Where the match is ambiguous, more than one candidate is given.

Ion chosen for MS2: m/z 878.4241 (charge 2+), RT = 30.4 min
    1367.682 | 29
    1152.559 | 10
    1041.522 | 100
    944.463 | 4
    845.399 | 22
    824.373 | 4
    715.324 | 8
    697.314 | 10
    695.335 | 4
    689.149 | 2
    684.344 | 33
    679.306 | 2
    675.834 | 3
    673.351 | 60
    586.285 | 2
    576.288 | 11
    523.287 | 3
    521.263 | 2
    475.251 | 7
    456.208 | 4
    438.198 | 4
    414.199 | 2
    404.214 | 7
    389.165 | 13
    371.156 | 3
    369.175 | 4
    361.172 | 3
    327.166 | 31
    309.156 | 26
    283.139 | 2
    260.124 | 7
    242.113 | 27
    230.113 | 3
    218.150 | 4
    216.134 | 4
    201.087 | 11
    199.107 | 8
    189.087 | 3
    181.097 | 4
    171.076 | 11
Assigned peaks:
218.15 y2 +AK
404.21 y4 +GE
475.25 y5 +A
673.35 y7 +PT
845.40 y9 +GD
944.46 y10 +V
1041.52 y11 +P
521.26 y11 2+
1367.68 y14 +PTQ
684.34 y14 2+
189.09 b2 +ST
260.12 b3 +A
389.17 b4 +E
715.32 b7 +PTQ
414.20 y9-H2O 2+
1152.56 y12-NH3
675.83 y14-NH3 2+
171.08 b2-H2O
242.11 b3-H2O
371.16 b4-H2O
697.31 b7-H2O
361.17 a4
181.10 PT-H2O internal
199.11 PT internal
201.09 AE internal
230.11 TQ internal
309.16 PTQ-H2O internal
327.17 PTQ internal
369.18 PVGD internal
456.21 EPTQ internal
523.29 PTQPV internal
Potential peptides:
- STAEPTQPVGDPTAGEAK (confidence 0.99)
Modifications: none
Elemental formula: C73H118N20O30
Theoretical neutral mass: 1754.8323 Da
Mass error: +0.8 ppm
Intensity explained: 93%
Backbone bonds with an ion: 10 of 17
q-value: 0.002
Protein: Cytochrome c4 (THSYN_17090, A0A2K8UAQ7)
Position in protein: 25-42
Neutral mass: 1754.834 Da
Specificity: one end was not made by the enzyme
Order not fixed by the main ion series: S1-T2, P5-Q7, G10-D11, P12-T13, G15-E16, A17-K18

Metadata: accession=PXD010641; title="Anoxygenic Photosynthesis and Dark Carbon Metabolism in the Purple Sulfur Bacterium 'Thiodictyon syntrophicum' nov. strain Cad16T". Species: Candidatus Thiodictyon syntrophicum str. Cad16. Sample details: strain: Cad16T; genome: GCA_002813775.1; material: cells from in situ dialysis bag culture; medium: autotrophic Pfennig's medium II; setting: Lake Cadagno chemocline, in situ. enzyme=trypsin. Precursors were fragmented using HCD; instrument: Q Exactive.